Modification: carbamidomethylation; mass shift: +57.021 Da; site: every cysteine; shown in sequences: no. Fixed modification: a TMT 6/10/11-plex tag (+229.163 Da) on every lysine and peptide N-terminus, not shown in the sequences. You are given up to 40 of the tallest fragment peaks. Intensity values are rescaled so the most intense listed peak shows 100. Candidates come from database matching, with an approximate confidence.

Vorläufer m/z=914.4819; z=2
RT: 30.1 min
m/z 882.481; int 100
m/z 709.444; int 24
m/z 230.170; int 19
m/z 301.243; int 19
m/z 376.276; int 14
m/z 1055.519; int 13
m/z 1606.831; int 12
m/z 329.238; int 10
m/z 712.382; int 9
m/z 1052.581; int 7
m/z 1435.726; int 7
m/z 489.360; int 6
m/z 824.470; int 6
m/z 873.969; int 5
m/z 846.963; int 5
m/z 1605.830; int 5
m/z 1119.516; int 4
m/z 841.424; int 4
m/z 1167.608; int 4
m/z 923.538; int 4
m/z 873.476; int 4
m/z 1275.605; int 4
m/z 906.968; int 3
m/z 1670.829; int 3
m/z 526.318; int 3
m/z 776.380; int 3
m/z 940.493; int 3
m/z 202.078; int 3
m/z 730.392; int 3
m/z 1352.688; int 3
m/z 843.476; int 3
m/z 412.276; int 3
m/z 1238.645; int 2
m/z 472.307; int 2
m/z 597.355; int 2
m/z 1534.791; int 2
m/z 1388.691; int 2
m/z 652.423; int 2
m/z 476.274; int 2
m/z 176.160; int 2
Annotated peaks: [(376.276, "y1 +K"), (489.360, "y2 +L"), (652.423, "y3 +Y"), (709.444, "y4 +G"), (824.470, "y5 +D"), (923.538, "y6 +V"), (1052.581, "y7 +E"), (1167.608, "y8 +D"), (1238.645, "y9 +A"), (1352.688, "y10 +N"), (329.238, "b1 +V"), (476.274, "b2 +M[Oxidation]"), (776.380, "b5 +NAD"), (1119.516, "b8 +EVD"), (1435.726, "y11-CH4SO"), (412.276, "b2-CH4SO"), (526.318, "b3-CH4SO"), (597.355, "b4-CH4SO"), (712.382, "b5-CH4SO"), (841.424, "b6-CH4SO"), (940.493, "b7-CH4SO"), (1055.519, "b8-CH4SO"), (1275.605, "b10-CH4SO"), (1388.691, "b11-CH4SO"), (301.243, "a1"), (882.481, "p-CH4SO++"), (230.170, "whole tag")]
Assignment: VM[Oxidation]NADEVDGYLK [almost certain, 99%]
Mods: oxidation on M2; Molecular formula: C74[13C]8H132N16[15N]2O26S; Share of listed intensity explained: 84%; Bond coverage: 11 of 11; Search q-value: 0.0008; Measured neutral mass: 1826.949 Da; Order not fixed by the main ion series: none

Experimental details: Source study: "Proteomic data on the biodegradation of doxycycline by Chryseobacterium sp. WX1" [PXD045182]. The sample was taken from Chryseobacterium sp. P567. A doxycycline-degrading bacterium, Chryseobacterium sp. WX1, was studied to understand the molecular basis of doxycycline degradation. Cells were grown in triplicate in degradation medium with or without doxycycline (50 mg/L) for 24 h, and proteomes were compared by TMT-labelled quantitative proteomics, with the pooled TMT sample fractionated into 14 runs. Conditions of this sample: strain: WX1; material: cells; time: 24 h; medium: doxycycline degradation medium. The protease used was trypsin. The instrument was Orbitrap Exploris 480, and the fragmentation method was HCD.